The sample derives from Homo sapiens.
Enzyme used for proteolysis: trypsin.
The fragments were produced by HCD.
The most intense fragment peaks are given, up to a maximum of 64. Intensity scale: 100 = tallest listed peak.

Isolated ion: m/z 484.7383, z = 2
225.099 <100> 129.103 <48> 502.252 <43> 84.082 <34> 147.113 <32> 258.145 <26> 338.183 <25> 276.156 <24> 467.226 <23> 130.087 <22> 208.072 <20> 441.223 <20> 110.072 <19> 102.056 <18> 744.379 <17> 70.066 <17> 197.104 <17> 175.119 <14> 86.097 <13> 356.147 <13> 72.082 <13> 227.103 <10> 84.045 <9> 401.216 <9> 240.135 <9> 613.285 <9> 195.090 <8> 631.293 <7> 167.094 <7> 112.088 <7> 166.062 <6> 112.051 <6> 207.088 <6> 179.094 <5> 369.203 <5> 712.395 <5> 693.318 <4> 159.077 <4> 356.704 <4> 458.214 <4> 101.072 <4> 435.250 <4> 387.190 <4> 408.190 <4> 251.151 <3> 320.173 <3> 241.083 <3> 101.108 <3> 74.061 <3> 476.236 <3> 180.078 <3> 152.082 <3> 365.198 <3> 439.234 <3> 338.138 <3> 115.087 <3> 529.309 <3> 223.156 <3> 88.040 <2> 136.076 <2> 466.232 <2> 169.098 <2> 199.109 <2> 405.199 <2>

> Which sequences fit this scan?
SHLEPEEK 0.99

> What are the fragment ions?
| m/z | ion |
|---|---|
| 147.113 | y1 |
| 276.156 | y2 |
| 405.199 | y3 |
| 502.252 | y4 |
| 631.293 | y5 |
| 744.379 | y6 |
| 441.223 | y7++ |
| 225.099 | b2 |
| 338.183 | b3 |
| 467.226 | b4 |
| 693.318 | b6 |
| 129.103 | y1-H2O |
| 130.087 | y1-NH3 |
| 258.145 | y2-H2O |
| 387.190 | y3-H2O |
| 613.285 | y5-H2O |
| 207.088 | b2-H2O |
| 320.173 | b3-H2O |
| 197.104 | a2 |
| 439.234 | a4 |
| 199.109 | internal EP-CO |
| 223.156 | internal HL-CO |
| 227.103 | internal EP |
| 251.151 | internal HL |
| 338.138 | internal EPE-H2O |
| 356.147 | internal EPE |
| 70.066 | imm(P) |
| 84.045 | imm(E-H2O) |
| 84.082 | imm(K-NH3) |
| 86.097 | imm(L/I) |
| 101.108 | imm(K) |
| 102.056 | imm(E) |
| 110.072 | imm(H) |